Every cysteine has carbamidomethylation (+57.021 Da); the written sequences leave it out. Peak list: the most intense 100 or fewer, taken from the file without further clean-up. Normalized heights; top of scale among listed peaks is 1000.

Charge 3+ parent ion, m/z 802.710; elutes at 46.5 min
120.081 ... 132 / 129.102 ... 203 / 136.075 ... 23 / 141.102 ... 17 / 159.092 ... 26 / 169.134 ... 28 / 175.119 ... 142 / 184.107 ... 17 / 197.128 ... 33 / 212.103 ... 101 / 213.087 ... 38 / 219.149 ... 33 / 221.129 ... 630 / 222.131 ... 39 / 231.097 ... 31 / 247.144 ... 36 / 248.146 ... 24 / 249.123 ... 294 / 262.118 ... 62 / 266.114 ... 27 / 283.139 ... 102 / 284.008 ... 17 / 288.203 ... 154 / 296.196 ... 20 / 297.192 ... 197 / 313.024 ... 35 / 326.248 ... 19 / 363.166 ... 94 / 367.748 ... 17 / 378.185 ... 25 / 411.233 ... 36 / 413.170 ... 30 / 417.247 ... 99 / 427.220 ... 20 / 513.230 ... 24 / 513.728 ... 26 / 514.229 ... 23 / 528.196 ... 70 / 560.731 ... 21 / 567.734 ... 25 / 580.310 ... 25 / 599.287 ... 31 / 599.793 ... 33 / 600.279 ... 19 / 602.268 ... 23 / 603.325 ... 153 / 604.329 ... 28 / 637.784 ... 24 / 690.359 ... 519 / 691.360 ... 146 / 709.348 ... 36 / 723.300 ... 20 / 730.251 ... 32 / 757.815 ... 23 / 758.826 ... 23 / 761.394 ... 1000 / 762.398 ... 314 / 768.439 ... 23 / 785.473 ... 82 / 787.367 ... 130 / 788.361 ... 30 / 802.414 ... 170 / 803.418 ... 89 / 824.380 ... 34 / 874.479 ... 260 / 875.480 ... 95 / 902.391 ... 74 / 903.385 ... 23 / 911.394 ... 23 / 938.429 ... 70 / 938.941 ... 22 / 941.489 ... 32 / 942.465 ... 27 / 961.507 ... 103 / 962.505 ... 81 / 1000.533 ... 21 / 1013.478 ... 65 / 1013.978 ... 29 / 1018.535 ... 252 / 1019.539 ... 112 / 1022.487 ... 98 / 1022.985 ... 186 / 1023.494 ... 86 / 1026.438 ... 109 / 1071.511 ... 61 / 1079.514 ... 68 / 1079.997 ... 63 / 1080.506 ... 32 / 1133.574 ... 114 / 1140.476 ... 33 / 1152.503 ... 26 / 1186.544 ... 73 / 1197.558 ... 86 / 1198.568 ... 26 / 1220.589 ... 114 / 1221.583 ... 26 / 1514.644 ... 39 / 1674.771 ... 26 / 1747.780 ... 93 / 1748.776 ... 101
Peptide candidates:
1) TFNPAKPDAEDSDGSIASWELR (prob. 0.99)
Modifications: none
Calculated monoisotopic mass: 2405.1135 Da
Bonds covered: 16 of 21
Source protein: SWI/SNF-related matrix-associated actin-dependent regulator of chromatin subfamily D member 3 (SMARCD3, Q6STE5)
Order not shown by the fragments: T1-F2, P4-A5, P7-A9, S12-D13
Ion assignments:
120.081: imm F
159.092: imm W
175.119: y1+
184.107: int(NP-CO)
212.103: int(NP)
213.087: int(PD)
221.129: a2+
222.131: a2+ 13C
249.123: b2+
262.118: int(FN)
283.139: int(NPA)
288.203: y2+
297.192: int(PAK)
363.166: b3+
411.233: int(NPAK)
413.170: int(PDAE)
417.247: y3+
427.220: b8-H2O++
528.196: int(PDAED)
580.310: int(PAKPDA)
603.325: y4+
604.329: y4+ 13C
690.359: y5+
691.360: y5+ 13C
757.815: b15-H2O++
761.394: y6+
762.398: y6+ 13C
874.479: y7+
875.480: y7+ 13C
938.429: y17++
942.465: b9+
961.507: y8+
962.505: y8+ 13C
1000.533: y9-H2O+
1013.478: y19-H2O++
1013.978: y19-H2O++ 13C
1018.535: y9+
1019.539: y9+ 13C
1022.487: y19++
1022.985: y19++ 13C
1023.494: y19++ 13C2
1071.511: b10+
1079.514: y20++
1186.544: b11+
1220.589: y11+
1221.583: y11+ 13C
1514.644: b15-H2O+
1747.780: y16+
1748.776: y16+ 13C

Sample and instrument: The origin of the sample is Homo sapiens. These are HCD spectra.